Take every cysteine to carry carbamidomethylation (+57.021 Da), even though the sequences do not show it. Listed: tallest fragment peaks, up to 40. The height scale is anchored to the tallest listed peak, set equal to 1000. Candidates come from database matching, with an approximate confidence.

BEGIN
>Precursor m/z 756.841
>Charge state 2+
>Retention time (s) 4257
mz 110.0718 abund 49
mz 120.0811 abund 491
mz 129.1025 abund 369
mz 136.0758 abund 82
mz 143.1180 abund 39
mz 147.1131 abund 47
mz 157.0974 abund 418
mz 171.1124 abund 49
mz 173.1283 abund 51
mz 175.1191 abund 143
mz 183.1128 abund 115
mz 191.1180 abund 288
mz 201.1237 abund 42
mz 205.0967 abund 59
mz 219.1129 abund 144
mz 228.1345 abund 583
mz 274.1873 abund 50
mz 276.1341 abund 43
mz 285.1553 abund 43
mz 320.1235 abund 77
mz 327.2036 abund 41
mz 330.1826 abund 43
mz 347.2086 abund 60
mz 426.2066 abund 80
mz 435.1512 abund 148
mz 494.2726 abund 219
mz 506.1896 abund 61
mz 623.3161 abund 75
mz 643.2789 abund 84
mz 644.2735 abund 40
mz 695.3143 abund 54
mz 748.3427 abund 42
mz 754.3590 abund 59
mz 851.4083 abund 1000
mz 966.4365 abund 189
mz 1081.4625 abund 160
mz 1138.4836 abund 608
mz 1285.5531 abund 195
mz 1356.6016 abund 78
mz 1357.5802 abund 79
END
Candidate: GVAFGDDPMEGYVR (99%)
Modifications: none; Theoretical neutral mass: 1511.6715 Da; Backbone bonds with an ion: 11 of 13; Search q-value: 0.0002
Assigned peaks: 120.08: Imm-F, 129.10: a2+, 136.08: Imm-Y, 143.12: internal VA-CO, 157.10: b2+, 171.11: internal VA, 175.12: y1+, 191.12: internal AF-CO, 205.10: internal FG, 219.11: internal AF, 228.13: b3+, 274.19: y2+, 276.13: internal AFG, 320.12: internal FGD, 426.21: y7++, 435.15: internal FGDD, 494.27: y4+, 623.32: y5+, 643.28: y11++, 644.27: b7-H2O+, 754.36: y6+, 851.41: y7+, 966.44: y8+, 1081.46: y9+, 1138.48: y10+, 1285.55: y11+, 1356.60: y12+

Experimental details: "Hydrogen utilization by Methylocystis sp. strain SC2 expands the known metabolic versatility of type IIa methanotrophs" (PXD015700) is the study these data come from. The specimen is from Methylocystis hydrogenophila. Recorded for this sample: strain: SC2; material: cells. Proteolysis was carried out with trypsin. The mass spectrometer used for acquisition was Q Exactive.